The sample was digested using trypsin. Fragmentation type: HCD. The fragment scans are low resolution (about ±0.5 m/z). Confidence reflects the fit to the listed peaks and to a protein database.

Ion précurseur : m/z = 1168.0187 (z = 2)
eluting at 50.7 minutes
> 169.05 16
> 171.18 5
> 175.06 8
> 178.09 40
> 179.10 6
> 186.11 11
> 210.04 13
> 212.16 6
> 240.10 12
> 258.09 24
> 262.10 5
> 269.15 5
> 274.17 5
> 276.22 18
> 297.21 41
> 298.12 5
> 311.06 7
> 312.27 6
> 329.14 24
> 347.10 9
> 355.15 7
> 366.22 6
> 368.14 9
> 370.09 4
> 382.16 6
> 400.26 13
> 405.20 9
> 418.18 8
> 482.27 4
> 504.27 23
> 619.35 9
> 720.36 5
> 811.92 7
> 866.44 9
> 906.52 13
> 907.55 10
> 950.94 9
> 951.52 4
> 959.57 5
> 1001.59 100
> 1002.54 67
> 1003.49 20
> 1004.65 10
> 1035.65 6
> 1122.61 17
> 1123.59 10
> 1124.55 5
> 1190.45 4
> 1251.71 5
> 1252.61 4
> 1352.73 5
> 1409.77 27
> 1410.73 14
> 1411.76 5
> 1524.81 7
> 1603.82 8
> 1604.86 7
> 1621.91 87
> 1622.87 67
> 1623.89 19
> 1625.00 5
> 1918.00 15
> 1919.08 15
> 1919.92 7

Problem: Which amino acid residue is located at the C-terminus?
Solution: Arginine (R).

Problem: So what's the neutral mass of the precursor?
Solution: It comes to 2334.023 Da, via (m/z − 1.00728) × 2.

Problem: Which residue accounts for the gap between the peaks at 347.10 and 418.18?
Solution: Between the peaks lies a gap of 71.08, matching alanine (A), for which the residue mass is 71.04.

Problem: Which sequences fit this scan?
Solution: SSTAAPAQPDGTESEWTDVETR
Chance of being right: 99%

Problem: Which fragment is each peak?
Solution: y14 = 1621.91, y14 isotope = 1622.87, y12 = 1409.77, b3-H2O = 258.09, b4-H2O = 329.14, y4 = 504.27, b3 or y2 = 276.22, y9 = 1122.61, y17 = 1918.00, y17 isotope = 1919.08, y12 isotope = 1410.73, b5-H2O = 400.26, y7 = 906.52, y9 isotope = 1123.59, y5 = 619.35, b4 = 347.10, y3 = 405.20, y15-H2O 2+ = 866.44, y14-H2O = 1603.82, b2 or y1 = 175.06, b5 = 418.18, y13 = 1524.81, y8 = 1035.65, y10 = 1251.71, y6 = 720.36, y11 = 1352.73, y17 2+ = 959.57, y10 isotope = 1252.61

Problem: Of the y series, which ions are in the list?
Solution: y3, y4, y5, y6, y7, y8, y9, y10, y11, y12, y13, y14 and y17.

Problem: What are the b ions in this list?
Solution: b4 and b5.

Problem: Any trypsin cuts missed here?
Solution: None.